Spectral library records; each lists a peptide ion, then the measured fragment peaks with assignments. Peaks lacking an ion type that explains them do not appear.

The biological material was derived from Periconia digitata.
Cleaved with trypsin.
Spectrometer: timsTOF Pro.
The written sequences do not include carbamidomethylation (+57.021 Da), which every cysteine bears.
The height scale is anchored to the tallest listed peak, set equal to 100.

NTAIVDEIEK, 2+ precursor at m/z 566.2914
216.093 2 b2
269.118 3 b3-H2O
287.132 3 b3
344.141 2 internal-VDE
382.202 2 b4-H2O
389.233 2 y3
400.212 3 b4
457.223 3 internal-IVDE
518.274 4 y4
557.787 1 precursor-NH3²⁺
633.302 26 y5
732.371 87 y6
743.353 2 b7
827.440 1 y7-H2O
845.455 86 y7
916.492 100 y8
999.515 6 y9-H2O
1017.539 4 y9
Match confidence: almost certain